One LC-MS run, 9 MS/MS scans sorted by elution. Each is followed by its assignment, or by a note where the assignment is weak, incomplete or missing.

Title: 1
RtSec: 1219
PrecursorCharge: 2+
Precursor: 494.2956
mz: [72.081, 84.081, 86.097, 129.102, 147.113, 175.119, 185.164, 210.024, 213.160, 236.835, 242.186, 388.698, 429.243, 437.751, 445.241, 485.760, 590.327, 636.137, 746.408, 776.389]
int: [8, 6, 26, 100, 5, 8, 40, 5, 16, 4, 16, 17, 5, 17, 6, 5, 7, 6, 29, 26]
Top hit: KLLSPSSQK
Match confidence: 0.55
Fragment annotation: 84.081 = immonium K-NH3, 86.097 = immonium L/I, 129.102 = y1-H2O, 147.113 = y1, 242.186 = b2, 746.408 = y7

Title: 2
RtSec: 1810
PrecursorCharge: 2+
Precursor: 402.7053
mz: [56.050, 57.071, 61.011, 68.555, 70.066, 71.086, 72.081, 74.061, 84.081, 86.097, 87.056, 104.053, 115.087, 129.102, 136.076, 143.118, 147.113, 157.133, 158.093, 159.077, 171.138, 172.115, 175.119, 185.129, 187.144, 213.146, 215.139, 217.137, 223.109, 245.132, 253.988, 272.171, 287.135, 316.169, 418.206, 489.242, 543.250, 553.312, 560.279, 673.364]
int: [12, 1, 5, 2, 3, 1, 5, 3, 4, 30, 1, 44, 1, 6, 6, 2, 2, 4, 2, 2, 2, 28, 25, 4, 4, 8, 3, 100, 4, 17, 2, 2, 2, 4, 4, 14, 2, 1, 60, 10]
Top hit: MLAANER
Match confidence: 0.90
Molecular formula: C32H57N11O11S
Mass error: +0.1 ppm
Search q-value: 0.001
Fragment annotation: 86.097 = immonium L/I, 87.056 = immonium N, 104.053 = immonium M, 157.133 = internal LA-CO, 158.093 = y1-NH3, 175.119 = y1, 185.129 = internal LA, 217.137 = a2, 245.132 = b2, 287.135 = y2-NH3, 316.169 = b3, 418.206 = y3, 489.242 = y4, 543.250 = y5-NH3, 560.279 = y5, 673.364 = y6

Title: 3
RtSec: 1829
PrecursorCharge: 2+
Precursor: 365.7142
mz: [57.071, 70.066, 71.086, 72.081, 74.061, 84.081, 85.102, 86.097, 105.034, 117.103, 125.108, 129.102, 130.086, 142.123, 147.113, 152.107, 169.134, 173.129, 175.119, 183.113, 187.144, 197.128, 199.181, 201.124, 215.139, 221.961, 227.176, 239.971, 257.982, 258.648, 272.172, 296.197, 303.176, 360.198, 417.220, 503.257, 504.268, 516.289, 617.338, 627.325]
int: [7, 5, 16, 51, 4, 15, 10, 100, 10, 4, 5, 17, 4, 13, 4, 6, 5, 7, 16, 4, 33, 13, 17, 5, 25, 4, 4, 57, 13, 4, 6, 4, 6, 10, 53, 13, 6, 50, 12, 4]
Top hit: LTVGGGAR
Match confidence: 0.95
Molecular formula: C30H55N11O10
Mass error: +0.7 ppm
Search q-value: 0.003
Fragment annotation: 72.081 = immonium V, 74.061 = immonium T, 86.097 = immonium L/I, 173.129 = internal TV-CO, 175.119 = y1, 183.113 = internal TV-H2O, 187.144 = a2, 197.128 = b2-H2O, 201.124 = internal TV, 215.139 = b2, 258.648 = y6++, 296.197 = b3-H2O, 303.176 = y3, 360.198 = y4, 417.220 = y5, 516.289 = y6, 617.338 = y7

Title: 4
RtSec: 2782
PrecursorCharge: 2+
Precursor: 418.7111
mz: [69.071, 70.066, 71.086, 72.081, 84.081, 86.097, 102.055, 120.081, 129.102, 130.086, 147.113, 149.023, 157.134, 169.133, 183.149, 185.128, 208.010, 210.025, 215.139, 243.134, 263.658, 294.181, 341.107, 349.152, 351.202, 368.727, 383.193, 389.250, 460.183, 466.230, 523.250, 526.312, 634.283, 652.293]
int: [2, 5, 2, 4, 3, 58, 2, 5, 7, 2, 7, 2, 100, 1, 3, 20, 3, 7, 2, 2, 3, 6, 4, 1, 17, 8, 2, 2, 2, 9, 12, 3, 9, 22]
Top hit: LPDGSGYK
Match confidence: 0.35
Fragment annotation: 70.066 = immonium P, 84.081 = immonium K-NH3, 86.097 = immonium L/I, 129.102 = y1-H2O, 130.086 = y1-NH3, 147.113 = y1, 183.149 = a2, 383.193 = b4

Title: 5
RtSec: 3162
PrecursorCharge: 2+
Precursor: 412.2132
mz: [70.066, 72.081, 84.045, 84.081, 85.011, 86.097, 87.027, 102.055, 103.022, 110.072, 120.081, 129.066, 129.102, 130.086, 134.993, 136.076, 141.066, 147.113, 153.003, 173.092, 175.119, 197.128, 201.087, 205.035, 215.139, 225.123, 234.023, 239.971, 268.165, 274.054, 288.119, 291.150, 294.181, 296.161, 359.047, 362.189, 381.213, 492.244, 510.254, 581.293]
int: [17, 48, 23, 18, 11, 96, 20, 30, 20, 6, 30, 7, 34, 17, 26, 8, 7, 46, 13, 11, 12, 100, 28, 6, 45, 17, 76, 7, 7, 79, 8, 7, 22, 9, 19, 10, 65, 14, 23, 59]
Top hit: ELAESFK
Match confidence: 0.95
Molecular formula: C37H58N8O13
Mass error: -0.6 ppm
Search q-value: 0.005
Fragment annotation: 84.045 = immonium E-H2O, 84.081 = immonium K-NH3, 86.097 = immonium L/I, 102.055 = a1, 120.081 = immonium F, 129.102 = y1-H2O, 130.086 = y1-NH3, 147.113 = y1, 173.092 = internal AE-CO, 201.087 = internal AE, 215.139 = a2, 225.123 = b2-H2O, 288.119 = internal AES, 291.150 = y5++, 294.181 = y2, 296.161 = b3-H2O, 381.213 = y3, 492.244 = y4-H2O, 510.254 = y4, 581.293 = y5

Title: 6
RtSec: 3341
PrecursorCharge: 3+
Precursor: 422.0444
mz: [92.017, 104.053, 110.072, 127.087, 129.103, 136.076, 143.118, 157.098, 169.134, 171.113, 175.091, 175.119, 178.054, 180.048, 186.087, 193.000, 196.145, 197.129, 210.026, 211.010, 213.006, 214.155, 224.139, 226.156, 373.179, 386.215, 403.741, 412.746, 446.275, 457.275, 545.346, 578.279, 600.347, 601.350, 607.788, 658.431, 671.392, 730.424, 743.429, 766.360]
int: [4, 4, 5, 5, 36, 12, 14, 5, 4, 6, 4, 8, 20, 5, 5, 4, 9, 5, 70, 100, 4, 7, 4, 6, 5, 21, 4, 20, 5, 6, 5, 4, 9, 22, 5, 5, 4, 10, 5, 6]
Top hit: no confident match

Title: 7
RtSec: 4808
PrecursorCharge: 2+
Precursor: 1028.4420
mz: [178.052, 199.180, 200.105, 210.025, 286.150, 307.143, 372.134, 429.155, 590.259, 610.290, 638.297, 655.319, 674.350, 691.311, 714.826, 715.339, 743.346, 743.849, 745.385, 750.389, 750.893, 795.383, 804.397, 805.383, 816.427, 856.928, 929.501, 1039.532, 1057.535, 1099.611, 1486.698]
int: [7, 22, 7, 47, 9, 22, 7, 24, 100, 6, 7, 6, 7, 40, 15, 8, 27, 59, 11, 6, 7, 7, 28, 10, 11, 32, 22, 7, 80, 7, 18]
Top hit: no peptide assigned

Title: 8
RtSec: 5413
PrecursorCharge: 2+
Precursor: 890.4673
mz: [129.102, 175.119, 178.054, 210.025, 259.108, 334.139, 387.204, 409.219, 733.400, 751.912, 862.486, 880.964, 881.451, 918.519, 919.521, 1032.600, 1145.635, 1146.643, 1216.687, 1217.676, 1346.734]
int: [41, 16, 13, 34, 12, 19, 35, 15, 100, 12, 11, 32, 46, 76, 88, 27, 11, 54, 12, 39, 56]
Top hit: unassigned

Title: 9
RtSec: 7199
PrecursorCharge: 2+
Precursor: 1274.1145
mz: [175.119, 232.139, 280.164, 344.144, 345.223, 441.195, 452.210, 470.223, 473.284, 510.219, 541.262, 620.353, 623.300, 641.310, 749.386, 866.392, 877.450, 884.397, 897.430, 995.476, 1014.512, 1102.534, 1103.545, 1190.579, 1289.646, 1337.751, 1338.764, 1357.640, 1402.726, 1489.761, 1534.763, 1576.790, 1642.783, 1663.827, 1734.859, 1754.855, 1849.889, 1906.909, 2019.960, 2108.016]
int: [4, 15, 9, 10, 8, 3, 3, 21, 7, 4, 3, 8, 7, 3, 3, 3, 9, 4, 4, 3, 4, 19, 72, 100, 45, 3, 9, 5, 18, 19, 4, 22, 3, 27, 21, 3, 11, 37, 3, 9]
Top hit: no reliable match

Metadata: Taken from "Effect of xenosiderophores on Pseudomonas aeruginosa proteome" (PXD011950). organism=Pseudomonas aeruginosa PAO1. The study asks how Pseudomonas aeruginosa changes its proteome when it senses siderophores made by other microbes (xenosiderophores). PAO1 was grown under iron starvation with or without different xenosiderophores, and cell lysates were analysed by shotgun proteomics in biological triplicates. Sample details: strain: PAO1; material: cell lysate; medium: iron-starvation medium. Proteolytic enzyme: trypsin. Spectrometer: Q Exactive.